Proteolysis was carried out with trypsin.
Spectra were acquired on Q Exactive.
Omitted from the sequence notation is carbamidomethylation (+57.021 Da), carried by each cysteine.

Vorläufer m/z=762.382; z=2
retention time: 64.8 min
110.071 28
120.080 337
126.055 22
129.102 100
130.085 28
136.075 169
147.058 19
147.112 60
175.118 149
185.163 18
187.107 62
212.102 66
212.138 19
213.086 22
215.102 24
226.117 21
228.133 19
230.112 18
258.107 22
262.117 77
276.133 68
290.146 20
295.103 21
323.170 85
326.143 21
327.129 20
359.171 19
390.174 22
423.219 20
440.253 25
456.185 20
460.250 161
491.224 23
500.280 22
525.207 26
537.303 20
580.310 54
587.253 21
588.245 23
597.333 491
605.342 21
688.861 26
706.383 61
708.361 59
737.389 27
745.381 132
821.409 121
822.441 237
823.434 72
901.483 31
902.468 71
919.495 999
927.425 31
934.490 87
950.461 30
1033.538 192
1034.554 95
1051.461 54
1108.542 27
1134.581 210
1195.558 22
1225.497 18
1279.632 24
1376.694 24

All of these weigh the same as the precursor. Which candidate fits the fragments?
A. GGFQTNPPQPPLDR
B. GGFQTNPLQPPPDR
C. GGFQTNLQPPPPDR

A, peptide GGFQTNPPQPPLDR.

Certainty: 0.99
Explained peaks: [(175.12, "y1"), (290.15, "y2"), (500.28, "y4"), (597.33, "y5"), (822.44, "y7"), (919.50, "y8"), (460.25, "y8++"), (1033.54, "y9"), (1134.58, "y10"), (262.12, "b3"), (390.17, "b4"), (491.22, "b5"), (927.43, "b9"), (580.31, "y5-NH3"), (708.36, "y6-NH3"), (901.48, "y8-H2O"), (902.47, "y8-NH3"), (587.25, "b6-H2O"), (212.10, "NP internal"), (226.12, "PQ internal"), (230.11, "QT internal"), (276.13, "FQ internal"), (323.17, "PPQ internal"), (423.22, "PPLD internal"), (120.08, "imm. F")]